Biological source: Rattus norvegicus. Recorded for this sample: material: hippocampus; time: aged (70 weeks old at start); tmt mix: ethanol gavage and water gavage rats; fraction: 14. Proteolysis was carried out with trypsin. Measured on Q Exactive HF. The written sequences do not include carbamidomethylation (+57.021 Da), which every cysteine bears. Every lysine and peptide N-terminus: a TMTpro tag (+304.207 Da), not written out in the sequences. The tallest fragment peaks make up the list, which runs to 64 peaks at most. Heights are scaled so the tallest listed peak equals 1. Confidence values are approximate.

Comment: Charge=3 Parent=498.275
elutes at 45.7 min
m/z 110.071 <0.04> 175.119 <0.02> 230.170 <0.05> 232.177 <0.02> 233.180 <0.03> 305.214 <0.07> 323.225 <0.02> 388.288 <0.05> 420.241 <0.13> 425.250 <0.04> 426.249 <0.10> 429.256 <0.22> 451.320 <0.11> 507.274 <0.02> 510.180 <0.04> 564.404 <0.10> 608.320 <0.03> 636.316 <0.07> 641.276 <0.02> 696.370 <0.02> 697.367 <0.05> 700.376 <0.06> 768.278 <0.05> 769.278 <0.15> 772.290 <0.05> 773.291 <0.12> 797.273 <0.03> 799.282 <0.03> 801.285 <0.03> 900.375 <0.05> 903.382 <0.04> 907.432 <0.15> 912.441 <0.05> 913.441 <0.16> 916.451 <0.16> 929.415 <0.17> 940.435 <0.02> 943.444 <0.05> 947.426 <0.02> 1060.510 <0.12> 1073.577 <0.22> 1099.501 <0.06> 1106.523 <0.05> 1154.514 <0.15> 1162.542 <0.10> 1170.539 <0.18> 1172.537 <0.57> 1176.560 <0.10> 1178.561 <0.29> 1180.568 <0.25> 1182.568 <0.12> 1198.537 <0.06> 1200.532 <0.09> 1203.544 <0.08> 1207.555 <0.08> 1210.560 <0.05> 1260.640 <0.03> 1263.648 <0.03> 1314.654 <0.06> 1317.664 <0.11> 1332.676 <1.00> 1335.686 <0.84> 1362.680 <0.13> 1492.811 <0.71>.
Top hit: DSEGVDIK with a sodium ion in place of a proton (+21.982 Da); the site is not settled
How sure: tentative
Alternatives: none
Neutral mass: 1491.803 Da
Matched peaks:
305.214: cleaved tag
420.241: b1
429.256: y5^2
451.320: y1
507.274: b2
564.404: y2
608.320: a3
636.316: b3
929.415: b6
1073.577: y7
1492.811: prec